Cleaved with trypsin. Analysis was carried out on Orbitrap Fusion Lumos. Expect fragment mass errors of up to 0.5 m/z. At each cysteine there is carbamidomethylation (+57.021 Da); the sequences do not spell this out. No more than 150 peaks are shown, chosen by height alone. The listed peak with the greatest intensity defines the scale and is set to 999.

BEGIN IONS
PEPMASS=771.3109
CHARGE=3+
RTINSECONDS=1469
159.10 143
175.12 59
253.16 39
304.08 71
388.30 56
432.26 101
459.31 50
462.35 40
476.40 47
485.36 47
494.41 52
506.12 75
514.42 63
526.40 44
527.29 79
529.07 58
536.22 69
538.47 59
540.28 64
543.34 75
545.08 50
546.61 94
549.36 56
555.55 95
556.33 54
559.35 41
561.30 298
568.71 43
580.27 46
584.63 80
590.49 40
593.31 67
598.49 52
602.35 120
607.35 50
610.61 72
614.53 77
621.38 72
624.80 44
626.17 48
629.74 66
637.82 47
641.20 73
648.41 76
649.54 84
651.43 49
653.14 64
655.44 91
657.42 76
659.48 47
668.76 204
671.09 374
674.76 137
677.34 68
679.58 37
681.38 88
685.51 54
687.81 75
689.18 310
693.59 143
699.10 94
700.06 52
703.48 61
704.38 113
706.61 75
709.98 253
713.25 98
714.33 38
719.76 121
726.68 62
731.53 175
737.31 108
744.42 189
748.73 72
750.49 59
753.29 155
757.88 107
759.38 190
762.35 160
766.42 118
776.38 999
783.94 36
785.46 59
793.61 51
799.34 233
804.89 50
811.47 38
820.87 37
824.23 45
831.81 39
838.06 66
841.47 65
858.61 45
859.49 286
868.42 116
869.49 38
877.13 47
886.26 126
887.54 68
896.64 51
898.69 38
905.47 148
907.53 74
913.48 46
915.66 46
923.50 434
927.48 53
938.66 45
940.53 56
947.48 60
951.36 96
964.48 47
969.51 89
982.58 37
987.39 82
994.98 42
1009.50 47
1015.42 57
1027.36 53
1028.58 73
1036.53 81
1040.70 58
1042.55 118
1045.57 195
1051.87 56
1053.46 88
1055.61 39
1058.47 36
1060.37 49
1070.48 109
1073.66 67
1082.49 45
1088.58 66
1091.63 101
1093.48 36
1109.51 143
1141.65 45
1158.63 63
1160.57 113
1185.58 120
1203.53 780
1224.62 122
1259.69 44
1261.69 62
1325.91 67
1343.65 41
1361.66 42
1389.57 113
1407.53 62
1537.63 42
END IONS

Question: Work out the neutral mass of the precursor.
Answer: 2310.911 Da. Working: subtract the proton mass 1.00728 from the m/z, then multiply by 3.

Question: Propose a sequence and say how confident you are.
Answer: MGETHDGASTTDWM(ox)SQEQER
Estimated confidence: confident

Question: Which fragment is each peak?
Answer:
| m/z | ion |
|---|---|
| 159.10 | immonium W |
| 175.12 | y1 |
| 304.08 | y2 |
| 432.26 | y3 |
| 543.34 | y4-H2O |
| 555.55 | y8 2+ |
| 561.30 | y4 |
| 602.35 | b12 2+ |
| 671.09 | b6 |
| 689.18 | y5 |
| 759.38 | y6-NH3 |
| 776.38 | y6 |
| 799.34 | b8 |
| 868.42 | b9-H2O |
| 869.49 | b9-H2O 13C |
| 886.26 | b9 |
| 905.47 | y7-H2O |
| 923.50 | y7 |
| 987.39 | b10 |
| 1053.46 | y18-H2O 2+ |
| 1070.48 | b11-H2O |
| 1088.58 | b11 |
| 1109.51 | y8 |
| 1185.58 | b12-H2O |
| 1203.53 | b12 |
| 1224.62 | y9 |
| 1389.57 | b13 |